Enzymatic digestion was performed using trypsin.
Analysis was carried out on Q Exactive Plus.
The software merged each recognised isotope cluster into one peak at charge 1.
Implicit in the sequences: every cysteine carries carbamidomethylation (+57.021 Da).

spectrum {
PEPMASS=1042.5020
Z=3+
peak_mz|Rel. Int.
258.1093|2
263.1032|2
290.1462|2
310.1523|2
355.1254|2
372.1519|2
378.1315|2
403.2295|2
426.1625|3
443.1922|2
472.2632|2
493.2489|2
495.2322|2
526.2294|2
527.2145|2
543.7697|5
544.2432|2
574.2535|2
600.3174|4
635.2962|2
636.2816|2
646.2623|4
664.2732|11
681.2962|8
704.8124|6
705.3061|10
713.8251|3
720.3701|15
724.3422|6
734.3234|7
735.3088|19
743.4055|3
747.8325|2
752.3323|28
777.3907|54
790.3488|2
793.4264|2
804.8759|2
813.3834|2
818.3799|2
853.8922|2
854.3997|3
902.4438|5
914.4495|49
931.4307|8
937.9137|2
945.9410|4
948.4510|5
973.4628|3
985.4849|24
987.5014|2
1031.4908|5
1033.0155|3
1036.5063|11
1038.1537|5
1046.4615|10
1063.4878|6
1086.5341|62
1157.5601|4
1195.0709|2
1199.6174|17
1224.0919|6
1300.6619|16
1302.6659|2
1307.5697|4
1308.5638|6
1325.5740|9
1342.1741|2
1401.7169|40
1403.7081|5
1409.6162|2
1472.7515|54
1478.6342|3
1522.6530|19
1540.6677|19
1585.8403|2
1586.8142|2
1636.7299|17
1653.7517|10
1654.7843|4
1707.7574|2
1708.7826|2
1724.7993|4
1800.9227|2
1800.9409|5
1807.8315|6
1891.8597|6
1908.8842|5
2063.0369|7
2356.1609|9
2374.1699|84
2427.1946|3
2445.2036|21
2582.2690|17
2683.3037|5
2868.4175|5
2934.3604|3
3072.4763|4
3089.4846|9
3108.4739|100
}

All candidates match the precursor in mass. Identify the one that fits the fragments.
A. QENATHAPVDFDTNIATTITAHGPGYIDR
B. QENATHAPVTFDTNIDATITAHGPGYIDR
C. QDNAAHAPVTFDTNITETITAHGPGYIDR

(A)
How many b and y ions does each candidate match? 37 for A, 25 for B and 13 for C.

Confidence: secure, 99%
Explained peaks:
mz,ion
290.1462,y2
403.2295,y3
720.3701,y6
777.3907,y7
914.4495,y8
985.4849,y9
493.2489,y9^2+
1086.5341,y10
543.7697,y10^2+
1199.6174,y11
600.3174,y11^2+
1300.6619,y12
1401.7169,y13
1472.7515,y14
1585.8403,y15
793.4264,y15^2+
1800.9227,y17
2063.0369,y19
2374.1699,y22
2445.2036,y23
2582.2690,y24
2683.3037,y25
1342.1741,y25^2+
2868.4175,y27
258.1093,b2
372.1519,b3
443.1922,b4
544.2432,b5
681.2962,b6
752.3323,b7
948.4510,b9
1063.4878,b10
1325.5740,b12
713.8251,b13^2+
1540.6677,b14
1653.7517,b15
1724.7993,b16
2356.1609,y22-H2O
2427.1946,y23-H2O
355.1254,b3-NH3
426.1625,b4-NH3
526.2294,b5-H2O
527.2145,b5-NH3
664.2732,b6-NH3
734.3234,b7-H2O
735.3088,b7-NH3
931.4307,b9-NH3
1046.4615,b10-NH3
1307.5697,b12-H2O
1308.5638,b12-NH3
1409.6162,b13-NH3
704.8124,b13-H2O^2+
705.3061,b13-NH3^2+
1522.6530,b14-H2O
1636.7299,b15-NH3
818.3799,b15-H2O^2+
1707.7574,b16-NH3
853.8922,b16-H2O^2+
1807.8315,b17-H2O
1908.8842,b18-H2O
1195.0709,b23-NH3^2+
2934.3604,b28-NH3
724.3422,a7
1036.5063,precursor-H2O^3+
263.1032,internal-DF
310.1523,internal-ATH
378.1315,internal-DFD
574.2535,internal-PVDFD
854.3997,b16-H2O^2+ iso1